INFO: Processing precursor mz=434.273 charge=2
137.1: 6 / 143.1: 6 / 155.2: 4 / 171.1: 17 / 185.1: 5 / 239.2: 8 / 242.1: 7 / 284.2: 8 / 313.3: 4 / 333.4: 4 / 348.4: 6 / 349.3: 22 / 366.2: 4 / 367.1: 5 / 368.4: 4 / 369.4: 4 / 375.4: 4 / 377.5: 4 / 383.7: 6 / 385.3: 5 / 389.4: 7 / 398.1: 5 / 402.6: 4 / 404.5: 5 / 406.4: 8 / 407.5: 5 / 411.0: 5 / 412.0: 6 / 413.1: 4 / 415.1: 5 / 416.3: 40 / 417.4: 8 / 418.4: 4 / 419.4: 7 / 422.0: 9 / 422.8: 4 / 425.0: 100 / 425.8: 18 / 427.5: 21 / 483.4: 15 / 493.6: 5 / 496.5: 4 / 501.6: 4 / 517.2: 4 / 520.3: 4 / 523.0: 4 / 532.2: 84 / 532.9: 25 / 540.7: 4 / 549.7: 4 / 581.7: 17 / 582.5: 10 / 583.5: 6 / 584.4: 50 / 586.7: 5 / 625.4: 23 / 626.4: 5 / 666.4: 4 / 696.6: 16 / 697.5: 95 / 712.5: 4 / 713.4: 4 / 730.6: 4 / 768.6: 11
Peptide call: VAITTQVK(+8)
How sure: very strong, 98%
Other candidates: none found
Elemental formula: C32[13C]6H70N8[15N]2O12; Explained intensity: 42%; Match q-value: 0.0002; Measured neutral mass: 866.531 Da
Fragment ions: 155.2 y1; 483.4 y4; 584.4 y5; 697.5 y6; 349.3 y6++; 768.6 y7; 171.1 b2; 284.2 b3; 385.3 b4; 713.4 b7; 143.1 a2; 425.0 parent-H2O++

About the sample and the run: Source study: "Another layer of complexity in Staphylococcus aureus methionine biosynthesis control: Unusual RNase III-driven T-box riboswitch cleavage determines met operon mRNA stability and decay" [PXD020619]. Sample species: Staphylococcus aureus subsp. aureus str. Newman. Protease used: trypsin. Fragmentation was carried out by CID. Fragment masses are of low resolution, good to about 0.5 m/z.